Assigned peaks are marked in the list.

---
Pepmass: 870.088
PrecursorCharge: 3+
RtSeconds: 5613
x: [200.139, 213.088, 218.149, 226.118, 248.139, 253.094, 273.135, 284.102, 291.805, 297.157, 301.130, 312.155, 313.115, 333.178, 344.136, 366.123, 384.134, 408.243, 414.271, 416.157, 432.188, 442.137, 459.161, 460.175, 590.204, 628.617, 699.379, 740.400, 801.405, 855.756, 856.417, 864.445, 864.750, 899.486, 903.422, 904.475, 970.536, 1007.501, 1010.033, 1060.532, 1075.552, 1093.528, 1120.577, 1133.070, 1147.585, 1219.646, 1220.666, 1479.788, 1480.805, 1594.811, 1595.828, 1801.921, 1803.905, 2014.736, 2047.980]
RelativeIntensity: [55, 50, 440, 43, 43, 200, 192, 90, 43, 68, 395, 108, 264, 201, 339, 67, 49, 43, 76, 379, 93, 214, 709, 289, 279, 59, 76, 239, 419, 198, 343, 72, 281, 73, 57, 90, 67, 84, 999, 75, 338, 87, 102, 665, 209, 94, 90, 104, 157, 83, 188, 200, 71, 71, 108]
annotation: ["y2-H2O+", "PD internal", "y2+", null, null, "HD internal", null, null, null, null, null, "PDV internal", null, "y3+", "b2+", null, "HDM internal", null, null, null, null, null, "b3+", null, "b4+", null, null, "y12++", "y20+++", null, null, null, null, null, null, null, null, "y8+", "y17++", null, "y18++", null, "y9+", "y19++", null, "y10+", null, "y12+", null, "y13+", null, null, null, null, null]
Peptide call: [+43.0058]-YHDMPDVIDFLVLRQQFDDAK
Est. probability: 0.99
Explained intensity: 53%; Bonds covered: 11 of 20; Precursor neutral mass: 2607.242 Da; Order not fixed by the main ion series: P5-I8, F10-L11, R14-D18, A20-K21

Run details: Source organism: Homo sapiens. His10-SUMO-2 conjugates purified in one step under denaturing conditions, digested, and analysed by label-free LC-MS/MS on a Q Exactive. The sample: strain: U2OS; treatment: hydroxyurea; time: 2 h; extract: His10-SUMO-2 conjugate purification (denaturing). Digestion of the proteins employed trypsin. Method used for fragmentation: HCD.